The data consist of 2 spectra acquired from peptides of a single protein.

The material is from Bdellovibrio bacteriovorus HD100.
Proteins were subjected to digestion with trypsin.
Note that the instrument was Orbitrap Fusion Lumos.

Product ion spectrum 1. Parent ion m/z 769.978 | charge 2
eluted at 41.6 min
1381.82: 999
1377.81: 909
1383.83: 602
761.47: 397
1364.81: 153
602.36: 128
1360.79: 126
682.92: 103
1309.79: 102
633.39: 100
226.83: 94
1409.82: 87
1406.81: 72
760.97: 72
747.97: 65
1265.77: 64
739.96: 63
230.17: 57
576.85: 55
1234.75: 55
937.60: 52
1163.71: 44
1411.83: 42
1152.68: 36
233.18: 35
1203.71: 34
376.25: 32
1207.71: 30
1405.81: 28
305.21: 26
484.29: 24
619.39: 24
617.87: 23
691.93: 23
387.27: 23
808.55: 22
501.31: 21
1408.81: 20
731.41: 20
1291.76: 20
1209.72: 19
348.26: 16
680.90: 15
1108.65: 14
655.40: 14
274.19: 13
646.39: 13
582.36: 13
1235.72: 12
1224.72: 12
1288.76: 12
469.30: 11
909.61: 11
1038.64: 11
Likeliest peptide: [TMTpro]-AK[TMTpro]ETNLVR [very high]
Ion assignments: 274.19 -> y2 | 387.27 -> y3 | 501.31 -> y4 | 602.36 -> y5 | 731.41 -> y6 | 1163.71 -> y7 | 582.36 -> y7^2+ | 376.25 -> b1 | 808.55 -> b2 | 937.60 -> b3 | 1038.64 -> b4 | 1152.68 -> b5 | 576.85 -> b5^2+ | 1265.77 -> b6 | 633.39 -> b6^2+ | 682.92 -> b7^2+ | 484.29 -> y4-17 | 348.26 -> a1 | 909.61 -> a3 | 760.97 -> parent-18^2+ | 761.47 -> parent-17^2+ | 305.21 -> cleaved tag

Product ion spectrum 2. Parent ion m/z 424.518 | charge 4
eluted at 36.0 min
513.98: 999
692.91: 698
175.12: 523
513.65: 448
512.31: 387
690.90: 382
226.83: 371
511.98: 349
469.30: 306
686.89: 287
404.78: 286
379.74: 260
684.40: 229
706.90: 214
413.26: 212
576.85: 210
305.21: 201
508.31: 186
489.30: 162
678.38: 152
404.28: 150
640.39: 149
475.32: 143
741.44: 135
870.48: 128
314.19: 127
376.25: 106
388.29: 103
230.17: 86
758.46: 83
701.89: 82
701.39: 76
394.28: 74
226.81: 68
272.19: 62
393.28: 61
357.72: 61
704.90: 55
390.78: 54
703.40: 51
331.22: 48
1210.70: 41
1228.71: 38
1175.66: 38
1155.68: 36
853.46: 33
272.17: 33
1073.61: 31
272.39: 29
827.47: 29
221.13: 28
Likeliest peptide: [TMTpro]-AK[TMTpro]ETNLVRR [very high]
Ion assignments: 175.12 -> y1 | 331.22 -> y2 | 272.19 -> y4^2+ | 758.46 -> y6 | 379.74 -> y6^2+ | 376.25 -> b1 | 404.78 -> b2^2+ | 469.30 -> b3^2+ | 576.85 -> b5^2+ | 314.19 -> y2-17 | 413.26 -> y3-17 | 640.39 -> y5-17 | 741.44 -> y6-17 | 870.48 -> y7-17 | 305.21 -> cleaved tag

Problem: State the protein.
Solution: Large ribosomal subunit protein bL19 (rplS, Q6ML99).

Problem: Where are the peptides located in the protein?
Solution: AKETNLVR (2-9), AKETNLVRR (2-10).

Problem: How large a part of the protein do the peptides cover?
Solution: The sequence coverage is 9 of 123 residues, equal to 7%.